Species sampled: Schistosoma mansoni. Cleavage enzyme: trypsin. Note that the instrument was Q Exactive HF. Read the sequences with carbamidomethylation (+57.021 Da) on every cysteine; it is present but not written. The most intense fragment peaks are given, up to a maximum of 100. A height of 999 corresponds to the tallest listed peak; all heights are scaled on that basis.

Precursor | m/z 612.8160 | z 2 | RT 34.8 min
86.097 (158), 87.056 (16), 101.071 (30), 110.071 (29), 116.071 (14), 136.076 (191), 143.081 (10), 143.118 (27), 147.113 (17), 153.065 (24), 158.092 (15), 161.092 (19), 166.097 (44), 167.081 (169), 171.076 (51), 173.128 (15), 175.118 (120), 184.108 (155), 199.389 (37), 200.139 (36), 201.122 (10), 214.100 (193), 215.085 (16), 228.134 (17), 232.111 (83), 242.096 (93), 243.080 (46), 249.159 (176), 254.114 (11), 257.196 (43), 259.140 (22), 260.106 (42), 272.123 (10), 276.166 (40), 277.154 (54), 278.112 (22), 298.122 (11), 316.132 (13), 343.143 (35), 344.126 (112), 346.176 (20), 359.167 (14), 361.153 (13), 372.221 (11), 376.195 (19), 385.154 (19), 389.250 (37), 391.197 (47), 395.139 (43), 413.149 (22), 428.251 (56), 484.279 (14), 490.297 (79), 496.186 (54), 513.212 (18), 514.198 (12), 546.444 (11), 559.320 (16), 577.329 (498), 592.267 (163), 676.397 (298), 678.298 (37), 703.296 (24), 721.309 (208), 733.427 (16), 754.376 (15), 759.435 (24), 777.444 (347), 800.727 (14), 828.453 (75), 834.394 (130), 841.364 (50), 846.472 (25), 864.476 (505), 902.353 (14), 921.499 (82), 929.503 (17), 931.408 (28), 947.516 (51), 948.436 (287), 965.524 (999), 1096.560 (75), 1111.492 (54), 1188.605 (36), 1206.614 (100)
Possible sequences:
1) QMTSTVSTLTR, probability 99%
PTMs: none; Elemental formula: C49H89N15O19S; Calculated monoisotopic mass: 1223.6180 Da; Precursor error: -0.4 ppm; Backbone bonds with an ion: 10 of 10; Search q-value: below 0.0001; Organism: Schistosoma mansoni; Order not fixed by the main ion series: none
Annotation:
175.118: y1
276.166: y2
389.250: y3
490.297: y4
577.329: y5
676.397: y6
777.444: y7
864.476: y8
965.524: y9
1096.560: y10
260.106: b2
361.153: b3
158.092: y1-NH3
259.140: y2-NH3
372.221: y3-NH3
559.320: y5-H2O
759.435: y7-H2O
846.472: y8-H2O
947.516: y9-H2O
242.096: b2-H2O
243.080: b2-NH3
343.143: b3-H2O
344.126: b3-NH3
101.071: a1
232.111: a2
173.128: int TV-CO
201.122: int TV
86.097: imm L/I
Probably co-isolated: LYNLESENSR, charge 2, m/z 612.80; its peaks: b2 277.154, y3 376.195, b3 391.197, y5 592.267, y6 721.309, y7 834.394, y8 948.436, y9 1111.492